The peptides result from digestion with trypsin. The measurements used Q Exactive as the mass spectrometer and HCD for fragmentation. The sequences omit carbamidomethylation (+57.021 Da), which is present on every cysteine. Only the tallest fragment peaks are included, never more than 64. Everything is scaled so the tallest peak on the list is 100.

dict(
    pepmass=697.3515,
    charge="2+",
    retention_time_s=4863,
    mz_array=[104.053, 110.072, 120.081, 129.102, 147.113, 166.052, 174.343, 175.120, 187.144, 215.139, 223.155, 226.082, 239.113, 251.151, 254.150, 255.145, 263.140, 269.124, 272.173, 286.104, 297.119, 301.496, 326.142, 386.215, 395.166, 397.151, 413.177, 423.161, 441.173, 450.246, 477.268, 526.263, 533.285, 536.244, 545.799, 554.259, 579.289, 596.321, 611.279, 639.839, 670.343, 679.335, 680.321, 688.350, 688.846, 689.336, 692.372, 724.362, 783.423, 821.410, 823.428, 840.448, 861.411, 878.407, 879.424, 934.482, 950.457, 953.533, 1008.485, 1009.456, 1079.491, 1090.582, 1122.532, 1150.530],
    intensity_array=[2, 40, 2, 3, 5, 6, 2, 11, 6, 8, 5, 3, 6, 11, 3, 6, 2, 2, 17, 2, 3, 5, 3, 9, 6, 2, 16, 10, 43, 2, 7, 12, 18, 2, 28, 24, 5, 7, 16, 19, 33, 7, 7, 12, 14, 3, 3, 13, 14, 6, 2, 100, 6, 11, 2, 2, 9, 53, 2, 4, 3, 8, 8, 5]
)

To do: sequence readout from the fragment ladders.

The precursor ion (m/z 697.3515, charge 2+) has a neutral mass of 1392.688 Da.

Reading from the C-terminal end, the y series starts at water plus a proton (19.018):
y1 175.120: +156.102 = R
y2 272.173: +97.053 = P
y3 386.215: +114.042 = N
y4 533.285: +147.070 = F
y5 670.343: +137.058 = H
y6 783.423: +113.080 = L/I
y7 840.448: +57.025 = G
y8 953.533: +113.085 = L/I
y9 1090.582: +137.049 = H
What is left from the last y ion to MH+: 303.11 = a stretch of undetermined residues

Beginning at a proton (1.007), read the b ions from the N-terminus:
b(n) 441.173: +440.166 = a stretch of undetermined residues
b(n) 554.259: +113.086 = L/I
b(n) 611.279: +57.020 = G
b(n) 724.362: +113.083 = L/I
b(n) 861.411: +137.049 = H
b(n) 1008.485: +147.074 = F
b(n) 1122.532: +114.047 = N
(MH+ - H2O) less the final b ion: 253.15 = a gap that may be P + R (this step gives no order)

That gives [303.11 Da]HLGLHFNPR; these steps do not settle the rest. Each L may be isoleucine.

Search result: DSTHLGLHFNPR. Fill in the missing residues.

303.11 Da is DST, whose residues add up to 303.107.
Peptide mass: 1392.690 Da (calculated).

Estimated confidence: 0.99
Assignments: 840.448 = y7; 953.533 = y8; 441.173 = b4; 110.072 = immonium H; 670.343 = y5; 545.799 = y9²⁺; 554.259 = b5; 639.839 = y11²⁺; 533.285 = y4; 272.173 = y2; 413.177 = a4; 611.279 = b6; 783.423 = y6; 688.846 = p-NH3²⁺; 724.362 = b7; 526.263 = a5; 688.350 = p-H2O²⁺; 175.120 = y1; 251.151 = int(HL); 423.161 = b4-H2O; 386.215 = y3; 1122.532 = b10; 1090.582 = y9; 596.321 = y10²⁺; 477.268 = y8²⁺; 255.145 = y2-NH3; 239.113 = int(TH); 861.411 = b8; 223.155 = int(HL-CO); 823.428 = y7-NH3; 286.104 = b3-H2O; 120.081 = immonium F; 536.244 = b5-H2O; 1008.485 = b9
Likely co-fragmented peptide: ENAEEELEFQR [z=2] - 450.246 = y3; 579.289 = y4; 692.372 = y5; 950.457 = y7